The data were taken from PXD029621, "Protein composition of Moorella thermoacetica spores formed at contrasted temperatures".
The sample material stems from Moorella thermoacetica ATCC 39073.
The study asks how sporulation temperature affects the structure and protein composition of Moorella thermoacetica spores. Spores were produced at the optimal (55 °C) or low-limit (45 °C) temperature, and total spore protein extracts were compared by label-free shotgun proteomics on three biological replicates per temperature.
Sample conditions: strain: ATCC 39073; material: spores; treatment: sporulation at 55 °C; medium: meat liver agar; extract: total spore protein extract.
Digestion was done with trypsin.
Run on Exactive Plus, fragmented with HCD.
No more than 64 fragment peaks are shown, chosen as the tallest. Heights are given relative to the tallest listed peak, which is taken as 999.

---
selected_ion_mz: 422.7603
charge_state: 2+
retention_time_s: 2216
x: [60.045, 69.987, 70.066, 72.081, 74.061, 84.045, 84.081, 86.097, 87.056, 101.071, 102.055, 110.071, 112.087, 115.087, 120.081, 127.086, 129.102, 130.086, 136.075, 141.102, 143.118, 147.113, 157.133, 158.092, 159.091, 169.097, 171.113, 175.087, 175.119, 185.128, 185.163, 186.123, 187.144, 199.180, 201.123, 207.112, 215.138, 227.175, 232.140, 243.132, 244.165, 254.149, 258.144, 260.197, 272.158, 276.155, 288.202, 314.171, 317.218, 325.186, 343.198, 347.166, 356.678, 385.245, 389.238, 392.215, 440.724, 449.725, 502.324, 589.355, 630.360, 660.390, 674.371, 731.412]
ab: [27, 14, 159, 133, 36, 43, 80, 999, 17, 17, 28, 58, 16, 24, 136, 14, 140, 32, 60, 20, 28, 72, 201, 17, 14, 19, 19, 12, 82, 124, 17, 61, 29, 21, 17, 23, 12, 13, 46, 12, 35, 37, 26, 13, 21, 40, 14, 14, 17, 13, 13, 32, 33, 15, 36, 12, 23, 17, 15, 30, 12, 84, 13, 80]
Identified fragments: y1 +K 147.113, y2 +E 276.155, y3 +L 389.238, y4 +L 502.324, y5 +S 589.355, y6 +A 660.390, b2 +LA 185.128, b4 +AS 343.198, y1-H2O 129.102, y1-NH3 130.086, y2-H2O 258.144, b4-H2O 325.186, a2 157.133, int(LL-CO) 199.180, int(SL) 201.123, int(LE-CO) 215.138, int(LL) 227.175, int(LE) 243.132, int(ASL-H2O) 254.149, int(ASL) 272.158, int(ASLL) 385.245, imm(S) 60.045, imm(E-H2O) 84.045, imm(K-NH3) 84.081, imm(L/I) 86.097, imm(E) 102.055
Possible sequences:
1. LAASLLEK (secure)
Modified residues: none; Molecular formula: C38H69N9O12; Precursor mass error: -0.6 ppm; Bond coverage: 6 of 7; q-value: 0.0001; Protein: Phosphoesterase, RecJ-like protein (Moth_1052, Q2RJM3); Residues the ladder does not order: L1-A2